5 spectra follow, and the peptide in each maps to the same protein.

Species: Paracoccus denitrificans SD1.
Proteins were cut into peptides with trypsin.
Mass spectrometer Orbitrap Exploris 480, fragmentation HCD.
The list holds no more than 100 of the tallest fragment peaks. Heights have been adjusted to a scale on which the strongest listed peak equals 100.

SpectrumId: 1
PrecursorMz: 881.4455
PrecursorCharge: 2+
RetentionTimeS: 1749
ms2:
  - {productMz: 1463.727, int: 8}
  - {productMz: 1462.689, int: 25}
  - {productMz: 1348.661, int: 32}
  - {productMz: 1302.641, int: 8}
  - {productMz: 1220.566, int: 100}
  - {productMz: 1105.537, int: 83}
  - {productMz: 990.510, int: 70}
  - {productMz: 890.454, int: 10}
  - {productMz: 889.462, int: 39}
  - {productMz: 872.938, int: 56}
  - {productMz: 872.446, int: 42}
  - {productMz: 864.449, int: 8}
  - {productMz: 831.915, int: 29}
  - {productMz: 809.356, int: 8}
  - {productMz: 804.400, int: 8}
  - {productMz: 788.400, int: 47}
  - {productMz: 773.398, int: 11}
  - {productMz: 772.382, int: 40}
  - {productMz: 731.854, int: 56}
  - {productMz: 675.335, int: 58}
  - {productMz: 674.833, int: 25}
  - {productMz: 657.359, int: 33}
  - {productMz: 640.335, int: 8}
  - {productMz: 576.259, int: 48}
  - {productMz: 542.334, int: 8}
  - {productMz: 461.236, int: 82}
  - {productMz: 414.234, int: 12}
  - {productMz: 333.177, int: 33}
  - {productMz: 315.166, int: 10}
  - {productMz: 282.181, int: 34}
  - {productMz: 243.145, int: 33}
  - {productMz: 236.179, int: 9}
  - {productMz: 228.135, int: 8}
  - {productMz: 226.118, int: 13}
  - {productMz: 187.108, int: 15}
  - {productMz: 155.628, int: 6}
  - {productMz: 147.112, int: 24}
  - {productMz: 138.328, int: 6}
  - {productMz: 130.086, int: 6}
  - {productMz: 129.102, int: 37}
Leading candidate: VSINKDN[+0.9840]TTIVDGAGEK, 99%
Explained peaks:
129.102	y1-H2O
130.086	y1-NH3
147.112	y1
187.108	b2
228.135	internal IN
243.145	internal NK
282.181	b3-H2O
315.166	y3-H2O
333.177	y3
414.234	b4
461.236	y5
542.334	b5
576.259	y6
640.335	b6-NH3
657.359	b6
674.833	y13(2+)
675.335	y7
731.854	y14(2+)
772.382	b7
831.915	y16(2+)
872.446	prec-H2O(2+)
872.938	prec-NH3(2+)
889.462	y9
990.510	y10
1105.537	y11
1220.566	y12
1348.661	y13
1462.689	y14

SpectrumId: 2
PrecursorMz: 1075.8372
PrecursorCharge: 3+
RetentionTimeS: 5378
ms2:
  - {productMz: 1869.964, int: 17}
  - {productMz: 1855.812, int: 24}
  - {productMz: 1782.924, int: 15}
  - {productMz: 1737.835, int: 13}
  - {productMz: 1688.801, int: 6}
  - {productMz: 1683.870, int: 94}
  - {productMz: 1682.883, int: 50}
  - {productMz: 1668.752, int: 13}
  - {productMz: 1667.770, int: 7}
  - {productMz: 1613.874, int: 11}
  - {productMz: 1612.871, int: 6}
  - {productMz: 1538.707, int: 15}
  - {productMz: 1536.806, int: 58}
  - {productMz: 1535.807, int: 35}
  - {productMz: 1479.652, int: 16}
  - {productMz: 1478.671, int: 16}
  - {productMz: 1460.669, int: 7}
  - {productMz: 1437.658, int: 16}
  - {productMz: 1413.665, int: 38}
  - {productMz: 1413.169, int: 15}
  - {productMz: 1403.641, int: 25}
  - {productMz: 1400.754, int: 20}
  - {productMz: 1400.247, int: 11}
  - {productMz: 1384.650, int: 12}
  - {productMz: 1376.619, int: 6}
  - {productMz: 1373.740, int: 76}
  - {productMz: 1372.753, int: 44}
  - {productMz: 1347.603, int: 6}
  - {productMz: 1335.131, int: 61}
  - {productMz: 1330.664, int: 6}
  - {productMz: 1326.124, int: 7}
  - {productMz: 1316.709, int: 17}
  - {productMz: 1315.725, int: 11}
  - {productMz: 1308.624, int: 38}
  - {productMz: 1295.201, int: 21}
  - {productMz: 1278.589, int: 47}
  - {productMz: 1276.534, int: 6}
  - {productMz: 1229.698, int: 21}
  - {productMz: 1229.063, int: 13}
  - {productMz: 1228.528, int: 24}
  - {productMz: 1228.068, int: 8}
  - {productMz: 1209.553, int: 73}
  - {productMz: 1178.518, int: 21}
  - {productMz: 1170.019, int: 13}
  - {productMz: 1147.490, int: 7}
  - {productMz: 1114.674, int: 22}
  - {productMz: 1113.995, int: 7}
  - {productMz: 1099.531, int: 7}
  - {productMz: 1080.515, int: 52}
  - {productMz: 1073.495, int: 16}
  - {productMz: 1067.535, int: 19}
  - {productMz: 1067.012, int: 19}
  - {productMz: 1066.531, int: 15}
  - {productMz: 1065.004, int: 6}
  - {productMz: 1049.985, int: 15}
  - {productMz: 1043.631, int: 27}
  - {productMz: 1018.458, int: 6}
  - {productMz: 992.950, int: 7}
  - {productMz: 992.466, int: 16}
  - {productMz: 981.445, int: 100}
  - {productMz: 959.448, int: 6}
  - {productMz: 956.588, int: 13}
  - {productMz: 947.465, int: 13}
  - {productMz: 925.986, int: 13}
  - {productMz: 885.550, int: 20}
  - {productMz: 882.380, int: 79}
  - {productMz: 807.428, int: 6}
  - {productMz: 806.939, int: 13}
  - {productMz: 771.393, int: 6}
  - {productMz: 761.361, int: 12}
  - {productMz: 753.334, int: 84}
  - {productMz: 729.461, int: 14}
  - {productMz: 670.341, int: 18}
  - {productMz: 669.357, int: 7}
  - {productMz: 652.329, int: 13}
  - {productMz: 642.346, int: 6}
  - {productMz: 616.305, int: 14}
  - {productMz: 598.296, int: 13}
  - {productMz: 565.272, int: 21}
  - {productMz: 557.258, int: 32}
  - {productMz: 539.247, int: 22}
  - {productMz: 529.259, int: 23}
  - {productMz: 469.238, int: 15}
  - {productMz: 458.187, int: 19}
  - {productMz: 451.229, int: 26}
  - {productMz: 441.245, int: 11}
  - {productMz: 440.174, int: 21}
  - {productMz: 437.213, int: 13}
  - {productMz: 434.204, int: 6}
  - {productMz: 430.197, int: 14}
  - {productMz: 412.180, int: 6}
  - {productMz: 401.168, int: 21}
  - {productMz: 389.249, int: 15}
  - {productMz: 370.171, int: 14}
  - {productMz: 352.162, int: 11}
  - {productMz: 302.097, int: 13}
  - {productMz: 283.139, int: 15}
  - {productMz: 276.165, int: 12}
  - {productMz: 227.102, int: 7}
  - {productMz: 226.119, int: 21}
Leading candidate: VGN[+0.9840]EGVITVEENKGMETEVEVVEGMQFDR, 90%
Explained peaks:
283.139	y4(2+)
302.097	internal GN[+0.9840]E
401.168	b4
437.213	y3
440.174	b5-H2O
458.187	b5
529.259	a6
539.247	b6-H2O
557.258	b6
565.272	y4
642.346	a7
652.329	b7-H2O
670.341	b7
753.334	y6
761.361	y13-NH3(2+)
771.393	b8
882.380	y7
959.448	b18(2+)
981.445	y8
992.466	y17(2+)
1065.004	b20-NH3(2+)
1073.495	b20(2+)
1080.515	y9
1113.995	y19(2+)
1170.019	y20-NH3(2+)
1178.518	y20(2+)
1209.553	y10
1228.068	y21(2+)
1278.589	y22(2+)
1308.624	y11
1326.124	y23-H2O(2+)
1335.131	y23(2+)
1384.650	y24(2+)
1413.169	y25(2+)
1413.665	y25(2+) isotope
1437.658	y12
1538.707	y13
1667.770	y14
1855.812	y16

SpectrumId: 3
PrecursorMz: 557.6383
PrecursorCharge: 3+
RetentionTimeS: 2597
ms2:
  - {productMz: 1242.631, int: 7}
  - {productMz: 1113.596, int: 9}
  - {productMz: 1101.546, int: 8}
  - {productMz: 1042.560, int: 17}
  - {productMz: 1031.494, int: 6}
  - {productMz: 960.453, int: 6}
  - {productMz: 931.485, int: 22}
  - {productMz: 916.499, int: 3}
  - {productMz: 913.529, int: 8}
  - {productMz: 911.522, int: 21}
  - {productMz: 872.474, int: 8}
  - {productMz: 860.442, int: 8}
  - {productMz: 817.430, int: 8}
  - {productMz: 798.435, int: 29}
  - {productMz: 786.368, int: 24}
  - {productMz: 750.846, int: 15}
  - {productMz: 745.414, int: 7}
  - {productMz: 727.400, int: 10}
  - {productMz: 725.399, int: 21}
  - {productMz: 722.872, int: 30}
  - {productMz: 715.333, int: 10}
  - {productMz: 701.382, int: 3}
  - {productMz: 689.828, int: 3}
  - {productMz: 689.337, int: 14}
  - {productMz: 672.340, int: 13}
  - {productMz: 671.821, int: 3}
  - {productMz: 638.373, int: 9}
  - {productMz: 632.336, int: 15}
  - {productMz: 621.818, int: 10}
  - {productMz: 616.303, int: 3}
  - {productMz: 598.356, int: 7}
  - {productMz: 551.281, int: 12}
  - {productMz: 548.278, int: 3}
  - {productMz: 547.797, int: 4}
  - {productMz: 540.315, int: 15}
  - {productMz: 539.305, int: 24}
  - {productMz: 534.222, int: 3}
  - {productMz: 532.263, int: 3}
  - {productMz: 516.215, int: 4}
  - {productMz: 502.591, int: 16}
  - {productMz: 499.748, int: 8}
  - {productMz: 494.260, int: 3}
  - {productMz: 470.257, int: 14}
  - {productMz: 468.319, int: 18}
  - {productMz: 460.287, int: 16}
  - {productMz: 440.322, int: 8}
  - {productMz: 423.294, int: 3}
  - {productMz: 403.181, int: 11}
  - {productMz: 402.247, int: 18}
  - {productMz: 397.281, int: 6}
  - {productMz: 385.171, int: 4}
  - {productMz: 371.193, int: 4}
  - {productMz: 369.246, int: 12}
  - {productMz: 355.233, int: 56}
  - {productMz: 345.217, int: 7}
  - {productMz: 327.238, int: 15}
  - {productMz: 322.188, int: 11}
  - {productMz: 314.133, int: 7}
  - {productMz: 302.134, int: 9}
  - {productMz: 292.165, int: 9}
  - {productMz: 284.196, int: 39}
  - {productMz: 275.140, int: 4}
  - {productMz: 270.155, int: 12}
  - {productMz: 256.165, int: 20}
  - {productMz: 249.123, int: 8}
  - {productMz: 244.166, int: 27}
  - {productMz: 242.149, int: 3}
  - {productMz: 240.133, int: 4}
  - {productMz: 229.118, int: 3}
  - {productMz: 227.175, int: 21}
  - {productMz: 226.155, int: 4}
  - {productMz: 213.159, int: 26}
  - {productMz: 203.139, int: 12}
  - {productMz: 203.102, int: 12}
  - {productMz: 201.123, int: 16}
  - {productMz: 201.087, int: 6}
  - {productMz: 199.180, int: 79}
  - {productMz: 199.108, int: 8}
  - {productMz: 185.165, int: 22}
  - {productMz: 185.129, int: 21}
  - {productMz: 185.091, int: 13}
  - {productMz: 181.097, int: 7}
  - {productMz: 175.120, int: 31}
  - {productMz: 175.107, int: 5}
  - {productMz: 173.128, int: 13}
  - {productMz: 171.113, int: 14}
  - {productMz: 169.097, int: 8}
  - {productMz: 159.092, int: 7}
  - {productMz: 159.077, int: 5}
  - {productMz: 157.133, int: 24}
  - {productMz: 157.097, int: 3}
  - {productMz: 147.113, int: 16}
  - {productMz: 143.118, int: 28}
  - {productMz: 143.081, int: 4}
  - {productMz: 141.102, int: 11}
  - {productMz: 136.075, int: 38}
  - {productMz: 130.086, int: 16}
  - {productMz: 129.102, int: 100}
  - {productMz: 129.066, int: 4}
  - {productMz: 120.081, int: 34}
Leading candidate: LITTEAMIAEKPEPK, 99%
Explained peaks:
129.102	y1-H2O
130.086	y1-NH3
147.113	y1
199.180	a2
226.155	y2-H2O
227.175	b2
244.166	y2
302.134	internal TEA
403.181	internal TTEA
470.257	y4
598.356	y5
621.818	y11(2+)
672.340	y12(2+)
722.872	y13(2+)
727.400	y6
798.435	y7
911.522	y8
1042.560	y9
1113.596	y10
1242.631	y11

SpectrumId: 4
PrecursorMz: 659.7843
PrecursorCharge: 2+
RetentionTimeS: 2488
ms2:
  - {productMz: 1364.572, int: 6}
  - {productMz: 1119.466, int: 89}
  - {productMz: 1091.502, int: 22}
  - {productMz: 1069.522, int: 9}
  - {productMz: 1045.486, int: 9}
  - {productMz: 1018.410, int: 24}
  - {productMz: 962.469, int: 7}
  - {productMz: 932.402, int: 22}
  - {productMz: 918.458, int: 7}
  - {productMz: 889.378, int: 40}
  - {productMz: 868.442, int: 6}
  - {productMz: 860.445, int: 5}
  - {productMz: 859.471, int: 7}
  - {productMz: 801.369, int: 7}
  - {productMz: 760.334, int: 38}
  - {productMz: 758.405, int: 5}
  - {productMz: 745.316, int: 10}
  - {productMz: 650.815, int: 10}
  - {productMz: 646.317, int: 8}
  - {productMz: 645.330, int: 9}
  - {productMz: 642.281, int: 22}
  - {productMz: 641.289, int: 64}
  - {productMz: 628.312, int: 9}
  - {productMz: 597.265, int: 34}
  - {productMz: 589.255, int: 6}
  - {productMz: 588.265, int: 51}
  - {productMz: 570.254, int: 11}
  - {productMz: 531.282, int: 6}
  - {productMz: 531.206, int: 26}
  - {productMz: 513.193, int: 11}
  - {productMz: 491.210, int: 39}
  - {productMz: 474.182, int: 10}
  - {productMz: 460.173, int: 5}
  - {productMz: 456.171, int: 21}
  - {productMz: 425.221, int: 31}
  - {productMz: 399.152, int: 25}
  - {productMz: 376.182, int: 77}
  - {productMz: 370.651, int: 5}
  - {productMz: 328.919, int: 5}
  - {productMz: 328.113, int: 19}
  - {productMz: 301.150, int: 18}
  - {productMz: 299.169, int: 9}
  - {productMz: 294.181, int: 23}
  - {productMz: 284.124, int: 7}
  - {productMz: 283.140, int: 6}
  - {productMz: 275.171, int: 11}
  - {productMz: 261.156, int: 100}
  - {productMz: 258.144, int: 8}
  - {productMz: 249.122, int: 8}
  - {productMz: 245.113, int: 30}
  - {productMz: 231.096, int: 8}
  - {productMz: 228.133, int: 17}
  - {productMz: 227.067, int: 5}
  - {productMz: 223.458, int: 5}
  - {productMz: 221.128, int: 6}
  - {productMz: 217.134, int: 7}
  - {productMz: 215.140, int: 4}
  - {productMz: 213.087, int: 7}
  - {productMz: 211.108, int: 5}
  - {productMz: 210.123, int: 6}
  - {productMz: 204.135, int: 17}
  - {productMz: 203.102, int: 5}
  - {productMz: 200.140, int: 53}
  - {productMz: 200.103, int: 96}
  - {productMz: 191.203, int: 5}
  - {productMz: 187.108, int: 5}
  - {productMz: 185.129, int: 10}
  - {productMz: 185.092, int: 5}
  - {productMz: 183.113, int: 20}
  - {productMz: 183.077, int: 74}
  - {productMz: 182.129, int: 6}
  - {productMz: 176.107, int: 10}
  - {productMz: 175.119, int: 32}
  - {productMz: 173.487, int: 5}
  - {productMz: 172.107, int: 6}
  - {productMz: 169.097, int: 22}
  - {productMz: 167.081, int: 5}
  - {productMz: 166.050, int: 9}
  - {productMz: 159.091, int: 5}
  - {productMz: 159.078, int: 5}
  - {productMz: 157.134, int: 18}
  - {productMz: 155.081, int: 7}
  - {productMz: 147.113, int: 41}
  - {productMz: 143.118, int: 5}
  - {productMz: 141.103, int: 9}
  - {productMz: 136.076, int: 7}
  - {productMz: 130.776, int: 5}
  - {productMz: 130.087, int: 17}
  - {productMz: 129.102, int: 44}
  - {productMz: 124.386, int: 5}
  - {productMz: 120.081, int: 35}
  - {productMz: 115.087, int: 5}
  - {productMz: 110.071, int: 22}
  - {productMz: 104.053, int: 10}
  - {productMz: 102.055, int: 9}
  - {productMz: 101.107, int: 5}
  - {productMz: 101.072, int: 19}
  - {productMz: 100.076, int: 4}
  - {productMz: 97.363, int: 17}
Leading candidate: AQTEEYGDMFK, 99%
Explained peaks:
101.072	imm(Q)
101.107	imm(K)
102.055	imm(E)
104.053	imm(M)
120.081	imm(F)
129.102	y1-H2O
130.087	y1-NH3
136.076	imm(Y)
147.113	y1
172.107	a2
183.077	b2-NH3
200.103	b2
283.140	b3-H2O
284.124	b3-NH3
294.181	y2
301.150	b3
425.221	y3
597.265	y5
760.334	y6
889.378	y7
1018.410	y8
1119.466	y9

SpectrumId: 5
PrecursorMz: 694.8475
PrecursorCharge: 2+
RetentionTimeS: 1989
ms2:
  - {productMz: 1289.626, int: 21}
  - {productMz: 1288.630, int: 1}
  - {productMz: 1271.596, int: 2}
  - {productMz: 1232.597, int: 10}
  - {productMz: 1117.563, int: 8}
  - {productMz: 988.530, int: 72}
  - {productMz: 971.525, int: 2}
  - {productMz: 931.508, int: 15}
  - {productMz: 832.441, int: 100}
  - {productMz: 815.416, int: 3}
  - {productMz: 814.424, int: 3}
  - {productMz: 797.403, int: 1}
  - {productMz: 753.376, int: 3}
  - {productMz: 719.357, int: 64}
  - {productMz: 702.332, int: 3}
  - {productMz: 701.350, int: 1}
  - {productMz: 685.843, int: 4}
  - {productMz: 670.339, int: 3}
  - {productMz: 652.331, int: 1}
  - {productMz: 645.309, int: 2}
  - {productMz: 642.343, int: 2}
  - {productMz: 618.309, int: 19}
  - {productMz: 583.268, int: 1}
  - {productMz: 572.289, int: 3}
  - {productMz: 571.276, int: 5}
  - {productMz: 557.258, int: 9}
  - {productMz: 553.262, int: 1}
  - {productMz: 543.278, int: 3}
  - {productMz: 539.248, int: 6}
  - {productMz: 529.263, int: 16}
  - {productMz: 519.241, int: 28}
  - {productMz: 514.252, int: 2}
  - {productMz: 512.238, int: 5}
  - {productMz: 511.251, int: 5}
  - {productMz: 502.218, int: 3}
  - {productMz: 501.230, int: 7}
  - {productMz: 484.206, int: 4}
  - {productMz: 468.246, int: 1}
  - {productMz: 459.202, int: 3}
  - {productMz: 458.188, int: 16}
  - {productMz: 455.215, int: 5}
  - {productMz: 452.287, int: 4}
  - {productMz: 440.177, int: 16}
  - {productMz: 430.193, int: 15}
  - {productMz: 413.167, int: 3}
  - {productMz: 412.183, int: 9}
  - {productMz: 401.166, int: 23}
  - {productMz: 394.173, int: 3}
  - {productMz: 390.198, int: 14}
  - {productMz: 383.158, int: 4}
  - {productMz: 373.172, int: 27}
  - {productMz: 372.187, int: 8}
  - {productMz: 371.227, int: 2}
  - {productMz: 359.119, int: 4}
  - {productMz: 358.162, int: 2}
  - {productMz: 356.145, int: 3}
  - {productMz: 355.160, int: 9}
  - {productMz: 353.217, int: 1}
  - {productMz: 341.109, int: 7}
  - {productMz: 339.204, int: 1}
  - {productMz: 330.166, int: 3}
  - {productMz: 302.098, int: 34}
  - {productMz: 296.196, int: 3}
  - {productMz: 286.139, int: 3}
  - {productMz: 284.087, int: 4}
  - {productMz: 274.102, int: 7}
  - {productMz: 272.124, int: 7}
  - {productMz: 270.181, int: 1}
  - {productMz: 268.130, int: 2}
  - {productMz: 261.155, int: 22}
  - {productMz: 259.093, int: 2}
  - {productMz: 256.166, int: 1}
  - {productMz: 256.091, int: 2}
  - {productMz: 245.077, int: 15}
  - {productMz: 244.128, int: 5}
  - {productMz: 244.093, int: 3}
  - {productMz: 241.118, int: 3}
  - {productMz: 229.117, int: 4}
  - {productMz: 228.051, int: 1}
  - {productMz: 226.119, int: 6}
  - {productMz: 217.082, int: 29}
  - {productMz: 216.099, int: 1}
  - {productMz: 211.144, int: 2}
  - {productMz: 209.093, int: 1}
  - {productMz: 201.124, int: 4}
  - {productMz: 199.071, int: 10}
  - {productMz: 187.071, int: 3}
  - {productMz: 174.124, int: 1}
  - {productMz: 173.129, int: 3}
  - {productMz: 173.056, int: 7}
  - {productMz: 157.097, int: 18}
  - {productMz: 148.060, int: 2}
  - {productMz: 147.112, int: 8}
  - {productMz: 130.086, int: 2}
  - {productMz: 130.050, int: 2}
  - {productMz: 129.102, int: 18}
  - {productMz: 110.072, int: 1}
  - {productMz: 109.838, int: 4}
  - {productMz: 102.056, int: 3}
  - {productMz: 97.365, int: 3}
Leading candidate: VGN[+0.9840]EGVITVEENK, 99%
Explained peaks:
102.056	imm(E)
129.102	a2
130.086	y1-NH3
147.112	y1
157.097	b2
173.056	internal GN[+0.9840]
173.129	internal TV-CO
187.071	internal EG
201.124	internal TV
216.099	internal EN-CO
217.082	internal N[+0.9840]E-CO
229.117	internal VE
244.093	internal EN
244.128	a3
245.077	internal N[+0.9840]E
259.093	internal EE
261.155	y2
268.130	internal EGV-H2O
270.181	internal GVI
272.124	b3
284.087	internal GN[+0.9840]E-H2O
286.139	internal EGV
302.098	internal GN[+0.9840]E
330.166	internal TVE
358.162	internal VEE
359.119	internal GN[+0.9840]EG
371.227	internal GVIT
372.187	y3-H2O
373.172	y3-NH3
383.158	b4-H2O
390.198	y3
401.166	b4
430.193	a5
440.177	b5-H2O
458.188	b5
501.230	y4-H2O
502.218	y4-NH3
519.241	y4
529.263	a6
539.248	b6-H2O
557.258	b6
618.309	y5
642.343	a7
645.309	y12(2+)
652.331	b7-H2O
670.339	b7
685.843	prec-H2O(2+)
701.350	y6-H2O
702.332	y6-NH3
719.357	y6
753.376	b8-H2O
814.424	y7-H2O
815.416	y7-NH3
832.441	y7
931.508	y8
988.530	y9
1117.563	y10
1232.597	y11
1289.626	y12

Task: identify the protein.
Chaperonin GroEL (groEL1, A1B877).

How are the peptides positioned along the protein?
VGNEGVITVEENK (169-181), VGNEGVITVEENKGMETEVEVVEGMQFDR (169-197), VSINKDNTTIVDGAGEK (323-339), AQTEEYGDMFK (481-491), LITTEAMIAEKPEPK (515-529).

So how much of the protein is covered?
Residue count: 72 covered of 545 total (13%).